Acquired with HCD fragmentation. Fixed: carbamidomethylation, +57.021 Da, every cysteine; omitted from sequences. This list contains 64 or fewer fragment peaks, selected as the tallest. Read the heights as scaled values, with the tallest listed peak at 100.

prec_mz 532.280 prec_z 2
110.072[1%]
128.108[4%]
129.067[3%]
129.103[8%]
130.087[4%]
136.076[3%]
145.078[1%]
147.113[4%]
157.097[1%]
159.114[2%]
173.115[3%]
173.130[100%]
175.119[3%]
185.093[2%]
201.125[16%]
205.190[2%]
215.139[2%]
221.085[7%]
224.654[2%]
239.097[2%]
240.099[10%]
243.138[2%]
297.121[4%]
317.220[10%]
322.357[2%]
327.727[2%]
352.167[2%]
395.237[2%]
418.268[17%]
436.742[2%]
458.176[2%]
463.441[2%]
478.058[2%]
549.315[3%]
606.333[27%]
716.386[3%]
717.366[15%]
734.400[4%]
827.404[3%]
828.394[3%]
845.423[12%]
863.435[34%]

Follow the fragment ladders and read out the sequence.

Precursor: m/z 532.280; charge: 2+; neutral mass: 1062.545 Da.

The y series is read from the C-terminus and starts from water plus a proton (19.018):
y1 147.113: +128.095 = K
y3 317.220: +170.107 = a gap (could be A + V, or G + L/I, in either order)
y4 418.268: +101.048 = T
y5 549.315: +131.047 = M
y6 606.333: +57.018 = G
y7 734.400: +128.067 = Q
y8 863.435: +129.035 = E
Last y ion to MH+: 200.12 = a gap (could be L/I + S, or T + V, in either order)

Combined: <gap 200.12>EQGMT<gap 170.107>K. These steps give only the mass of each gap.

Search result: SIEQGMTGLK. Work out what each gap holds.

SI weighs 200.116, for the gap of 200.12.
GL weighs 170.106, for the gap of 170.107.
Calculated mass 1062.538 Da; observed 1062.545 Da.

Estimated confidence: 0.99
Marked peaks:
| m/z | ion |
|---|---|
| 147.113 | y1+ |
| 317.220 | y3+ |
| 418.268 | y4+ |
| 549.315 | y5+ |
| 606.333 | y6+ |
| 734.400 | y7+ |
| 863.435 | y8+ |
| 201.125 | b2+ |
| 129.103 | y1-H2O+ |
| 130.087 | y1-NH3+ |
| 716.386 | y7-H2O+ |
| 717.366 | y7-NH3+ |
| 845.423 | y8-H2O+ |
| 173.130 | a2+ |
| 215.139 | IE-CO internal |
| 243.138 | IE internal |